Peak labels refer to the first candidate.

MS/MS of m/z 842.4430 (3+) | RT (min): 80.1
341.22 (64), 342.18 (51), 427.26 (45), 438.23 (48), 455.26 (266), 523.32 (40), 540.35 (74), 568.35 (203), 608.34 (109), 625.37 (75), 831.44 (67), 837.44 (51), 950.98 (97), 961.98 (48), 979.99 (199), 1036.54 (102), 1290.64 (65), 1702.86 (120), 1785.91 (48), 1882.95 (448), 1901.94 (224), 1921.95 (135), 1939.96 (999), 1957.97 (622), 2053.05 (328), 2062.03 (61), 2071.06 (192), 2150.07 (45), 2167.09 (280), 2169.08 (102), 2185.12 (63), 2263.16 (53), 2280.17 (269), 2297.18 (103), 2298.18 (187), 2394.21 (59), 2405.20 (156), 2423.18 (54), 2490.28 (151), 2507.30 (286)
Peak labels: 950.98 y16++ | 1957.97 y17 | 2071.06 y18 | 2298.18 y20 | 455.26 b4 | 568.35 b5 | 625.37 b6 | 1036.54 b9 | 2169.08 b19 | 1882.95 y16-H2O | 1939.96 y17-H2O | 2053.05 y18-H2O | 2280.17 y20-H2O | 438.23 b4-NH3 | 608.34 b6-NH3 | 1290.64 b12-NH3 | 961.98 b17-H2O++ | 427.26 a4 | 341.22 internal VQL
Proposed sequence: QVVQLGQPWGDVTVYRNMPPLK (90%)
Mods: none
Elemental formula: C115H181N31O31S
Matched intensity: 65%
Bond coverage: 6 of 21
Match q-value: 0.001
Neutral mass: 2524.307 Da
Order not shown by the fragments: Q1-V2, V3-Q4, Q7-W9, G10-P19, P20-K22

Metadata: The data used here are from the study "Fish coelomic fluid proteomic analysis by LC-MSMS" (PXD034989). Digestion enzyme: trypsin. What were the spectra measured on? timsTOF Pro.